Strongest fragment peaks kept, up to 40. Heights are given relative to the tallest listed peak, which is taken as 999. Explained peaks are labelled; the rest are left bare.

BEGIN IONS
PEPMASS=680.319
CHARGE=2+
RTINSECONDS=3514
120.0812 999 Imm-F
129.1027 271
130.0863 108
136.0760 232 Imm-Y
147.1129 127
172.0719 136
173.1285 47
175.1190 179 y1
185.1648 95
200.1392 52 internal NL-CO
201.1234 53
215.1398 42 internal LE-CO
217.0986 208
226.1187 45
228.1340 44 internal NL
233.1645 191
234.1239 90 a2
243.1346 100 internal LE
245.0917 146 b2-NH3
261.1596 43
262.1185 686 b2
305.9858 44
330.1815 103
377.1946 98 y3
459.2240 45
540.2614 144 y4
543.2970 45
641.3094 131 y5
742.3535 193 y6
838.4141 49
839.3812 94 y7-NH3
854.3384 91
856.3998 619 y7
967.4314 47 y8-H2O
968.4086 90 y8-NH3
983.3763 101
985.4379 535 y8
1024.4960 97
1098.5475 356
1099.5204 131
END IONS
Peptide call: FNLENTTYAMR (prob. 0.99)
Molecular formula: C59H90N16O19S
Monoisotopic mass: 1358.6289 Da
Share of listed intensity explained: 65%
Measured neutral mass: 1358.623 Da
Stretches of unproven order: F1-N2, A9-M10

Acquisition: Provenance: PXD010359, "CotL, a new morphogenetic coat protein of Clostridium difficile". Sample source (organism): Clostridioides difficile 630. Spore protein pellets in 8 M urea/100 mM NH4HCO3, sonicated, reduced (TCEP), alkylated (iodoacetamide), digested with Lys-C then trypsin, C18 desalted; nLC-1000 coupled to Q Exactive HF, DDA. Sample conditions: strain: 630; material: spores; extract: total spore proteins, urea 8 M. Peptides were generated by digestion with trypsin. The spectra come from Q Exactive HF, and fragmentation was by HCD.